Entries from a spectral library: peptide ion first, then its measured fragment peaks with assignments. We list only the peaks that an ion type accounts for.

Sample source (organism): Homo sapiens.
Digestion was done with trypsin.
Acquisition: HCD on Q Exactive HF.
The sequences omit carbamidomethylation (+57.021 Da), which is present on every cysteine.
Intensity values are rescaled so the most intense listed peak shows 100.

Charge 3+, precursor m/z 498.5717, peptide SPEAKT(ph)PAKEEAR
BEGIN PEAKS
469.561 (100) "y12^3"
400.717 (56) "y7^2"
465.913 (53) "precursor-H3PO4^3"
157.097 (51) "a2"
442.236 (50) "y8-H3PO4^2"
590.790 (36) "y10^2"
185.092 (35) "b2"
606.323 (31) "y11-H3PO4^2"
655.312 (27) "y11^2"
646.306 (27) "y11-H2O^2"
246.156 (26) "y2"
504.242 (24) "y4"
800.427 (23) "y7"
632.337 (20) "y5"
541.802 (19) "y10-H3PO4^2"
883.465 (16) "y8-H3PO4"
314.135 (15) "b3"
596.304 (13) "b6-H3PO4"
200.140 (10) "AK internal"
492.568 (10) "precursor-H2O^3"
227.103 (10) "PE internal"
506.283 (9) "y9-H3PO4^2"
555.272 (9) "y9^2"
375.199 (8) "y3"
513.268 (8) "b5"
296.124 (7) "b3-H2O"
316.672 (7) "y5^2"
654.850 (7) "y12-H3PO4^2"
703.838 (7) "y12^2"
703.375 (7) "y6"
175.119 (6) "y1"
426.235 (6) "PEAK internal"
385.172 (6) "b4"
199.108 (5) "PE-CO internal"
298.140 (3) "PEA internal"
486.231 (3) "y4-H2O"
382.701 (3) "b8-H3PO4^2"
352.190 (3) "y6^2"
141.102 (3) "PA-CO internal"
169.097 (3) "PA internal"
437.210 (2) "y11^3"
END PEAKS
ID confidence: 0.99

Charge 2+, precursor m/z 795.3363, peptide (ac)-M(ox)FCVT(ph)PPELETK
BEGIN PEAKS
813.436 (100) "y7"
190.053 (99) "b1"
120.081 (36) "imm(F)"
896.472 (35) "y8-H3PO4"
248.161 (29) "y2"
147.113 (21) "y1"
337.121 (21) "b2"
498.274 (14) "y9-H3PO4^2"
129.102 (14) "y1-H2O"
1094.518 (13) "y9 iso1"
994.450 (12) "y8"
995.540 (10) "y9-H3PO4"
1093.520 (10) "y9"
497.153 (10) "b3"
130.087 (9) "y1-NH3"
716.381 (8) "y6"
679.256 (8) "b5-H3PO4"
END PEAKS
ID confidence: 0.99

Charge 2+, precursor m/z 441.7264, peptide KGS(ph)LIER
BEGIN PEAKS
392.737 (100) "precursor-H3PO4^2"
656.373 (47) "y6-H3PO4"
599.352 (24) "y5-H3PO4"
175.119 (16) "y1"
186.124 (13) "b2"
433.212 (11) "precursor-NH3^2"
530.330 (9) "y4"
417.245 (8) "y3"
304.162 (6) "y2"
169.097 (5) "b2-NH3"
255.145 (5) "b3-H3PO4"
END PEAKS
ID confidence: 0.99

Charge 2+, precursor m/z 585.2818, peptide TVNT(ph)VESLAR
BEGIN PEAKS
173.129 (100) "a2"
575.315 (71) "y5"
871.463 (65) "y8-H3PO4"
436.235 (48) "y8-H3PO4^2"
201.124 (38) "b2"
757.421 (33) "y7-H3PO4"
674.384 (29) "y6"
398.203 (22) "b4-H3PO4"
446.272 (19) "y4"
969.440 (19) "y8"
297.156 (14) "b3-H2O"
175.119 (12) "y1"
497.272 (9) "b5-H3PO4"
246.156 (8) "y2"
315.167 (8) "b3"
229.129 (4) "y2-NH3"
359.241 (4) "y3"
214.119 (3) "VN internal"
END PEAKS
ID confidence: 0.99

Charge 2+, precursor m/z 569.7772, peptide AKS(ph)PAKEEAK
BEGIN PEAKS
129.103 (100) "y1-H2O"
200.140 (65) "b2"
772.420 (52) "y7"
841.442 (48) "y8-H3PO4"
218.150 (46) "y2"
520.791 (42) "precursor-H3PO4^2"
269.161 (34) "b3-H3PO4"
147.113 (21) "y1"
823.432 (14) "b8-H3PO4"
182.129 (10) "b2-H2O"
894.469 (10) "b9-H3PO4"
421.225 (9) "y8-H3PO4^2"
921.408 (9) "b8"
939.420 (9) "y8"
367.138 (8) "b3"
754.409 (6) "y7-H2O"
347.193 (6) "y3"
476.236 (5) "y4"
END PEAKS
ID confidence: 0.99